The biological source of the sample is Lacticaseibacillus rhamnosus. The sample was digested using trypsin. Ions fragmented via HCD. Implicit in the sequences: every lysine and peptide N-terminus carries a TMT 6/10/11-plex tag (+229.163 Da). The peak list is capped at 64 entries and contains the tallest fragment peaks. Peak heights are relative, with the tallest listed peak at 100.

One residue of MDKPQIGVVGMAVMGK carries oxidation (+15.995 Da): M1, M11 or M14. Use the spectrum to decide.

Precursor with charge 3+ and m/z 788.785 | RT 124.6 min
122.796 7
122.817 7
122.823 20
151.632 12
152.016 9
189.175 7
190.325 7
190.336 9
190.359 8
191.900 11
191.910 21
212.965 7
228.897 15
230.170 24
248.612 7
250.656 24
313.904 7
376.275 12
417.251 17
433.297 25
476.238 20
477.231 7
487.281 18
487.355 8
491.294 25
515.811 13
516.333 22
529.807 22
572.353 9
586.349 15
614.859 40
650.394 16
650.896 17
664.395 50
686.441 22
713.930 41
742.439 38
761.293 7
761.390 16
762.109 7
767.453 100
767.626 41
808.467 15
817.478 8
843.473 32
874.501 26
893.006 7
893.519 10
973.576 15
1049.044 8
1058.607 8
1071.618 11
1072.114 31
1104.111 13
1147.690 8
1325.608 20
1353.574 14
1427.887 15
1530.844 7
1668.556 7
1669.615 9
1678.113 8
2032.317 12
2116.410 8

The modification is placed on M14, which gives MDKPQIGVVGMAVM[Oxidation]GK. Compatible with b12^2 at 843.473 and b13^2 at 893.006: M14. Not compatible: M11. A modification at M14 accounts for b7^2 at 614.859, b8^2 at 664.395 and b9^2 at 713.930, whereas one at M1 does not.

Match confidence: 0.95
Interpreted peaks: precursor-CH4SO^3 at 767.453; b8^2 at 664.395; b9^2 at 713.930; b7^2 at 614.859; b10^2 at 742.439; b12^2 at 843.473; y7-CH4SO at 874.501; y2 at 433.297; tag ion at 230.170; b5^2 at 529.807; y5-CH4SO at 686.441; y3-CH4SO at 516.333; b2 at 476.238; b3^2 at 417.251; b6^2 at 586.349; y8-CH4SO at 973.576; y1 at 376.275; b5 at 1058.607; y6-CH4SO at 817.478; b13^2 at 893.006